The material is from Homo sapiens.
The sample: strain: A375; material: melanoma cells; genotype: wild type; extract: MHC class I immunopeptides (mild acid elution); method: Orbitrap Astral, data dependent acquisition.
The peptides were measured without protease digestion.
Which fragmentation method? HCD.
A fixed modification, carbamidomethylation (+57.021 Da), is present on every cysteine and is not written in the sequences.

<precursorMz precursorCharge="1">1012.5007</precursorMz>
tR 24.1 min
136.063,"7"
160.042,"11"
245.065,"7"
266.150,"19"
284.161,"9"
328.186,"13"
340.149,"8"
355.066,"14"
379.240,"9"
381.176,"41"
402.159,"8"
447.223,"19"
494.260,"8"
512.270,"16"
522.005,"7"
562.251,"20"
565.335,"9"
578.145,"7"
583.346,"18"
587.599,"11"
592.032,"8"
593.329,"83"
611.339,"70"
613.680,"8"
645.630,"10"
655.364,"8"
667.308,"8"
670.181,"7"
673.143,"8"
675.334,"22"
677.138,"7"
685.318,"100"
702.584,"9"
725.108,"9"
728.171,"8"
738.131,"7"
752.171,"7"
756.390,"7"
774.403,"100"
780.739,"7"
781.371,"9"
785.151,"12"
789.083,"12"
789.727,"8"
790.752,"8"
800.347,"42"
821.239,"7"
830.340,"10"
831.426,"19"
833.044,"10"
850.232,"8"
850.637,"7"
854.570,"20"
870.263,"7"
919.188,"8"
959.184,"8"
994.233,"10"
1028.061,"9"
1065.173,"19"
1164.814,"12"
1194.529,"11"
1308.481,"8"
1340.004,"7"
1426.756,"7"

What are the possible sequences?
LVDPSVYGY, probability 0.99

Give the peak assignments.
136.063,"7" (unknown)
160.042,"11" (unknown)
245.065,"7" (unknown)
266.150,"19" (internal PSV-18)
284.161,"9" (internal PSV)
328.186,"13" (b3)
340.149,"8" (unknown)
355.066,"14" (unknown)
379.240,"9" (unknown)
381.176,"41" (unknown)
402.159,"8" (unknown)
447.223,"19" (internal PSVY)
494.260,"8" (b5-18)
512.270,"16" (b5)
522.005,"7" (unknown)
562.251,"20" (unknown)
565.335,"9" (unknown)
578.145,"7" (unknown)
583.346,"18" (a6)
587.599,"11" (unknown)
592.032,"8" (unknown)
593.329,"83" (b6-18)
611.339,"70" (b6)
613.680,"8" (unknown)
645.630,"10" (unknown)
655.364,"8" (unknown)
667.308,"8" (y6-18)
670.181,"7" (unknown)
673.143,"8" (unknown)
675.334,"22" (unknown)
677.138,"7" (unknown)
685.318,"100" (y6)
702.584,"9" (unknown)
725.108,"9" (unknown)
728.171,"8" (unknown)
738.131,"7" (unknown)
752.171,"7" (unknown)
756.390,"7" (b7-18)
774.403,"100" (b7)
780.739,"7" (unknown)
781.371,"9" (unknown)
785.151,"12" (unknown)
789.083,"12" (unknown)
789.727,"8" (unknown)
790.752,"8" (unknown)
800.347,"42" (y7)
821.239,"7" (unknown)
830.340,"10" (unknown)
831.426,"19" (b8)
833.044,"10" (unknown)
850.232,"8" (unknown)
850.637,"7" (unknown)
854.570,"20" (unknown)
870.263,"7" (unknown)
919.188,"8" (unknown)
959.184,"8" (unknown)
994.233,"10" (unknown)
1028.061,"9" (unknown)
1065.173,"19" (unknown)
1164.814,"12" (unknown)
1194.529,"11" (unknown)
1308.481,"8" (unknown)
1340.004,"7" (unknown)
1426.756,"7" (unknown)

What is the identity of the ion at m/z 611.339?
Identity of m/z 611.339: b6 - the first 6 residues (LVDPSV), charge 1+.

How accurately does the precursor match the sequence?
From the calculated m/z, 1012.4986, an error of +2.1 ppm follows.

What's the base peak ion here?
It is y6 at m/z 685.318: the last 6 residues (PSVYGY), charge 1+.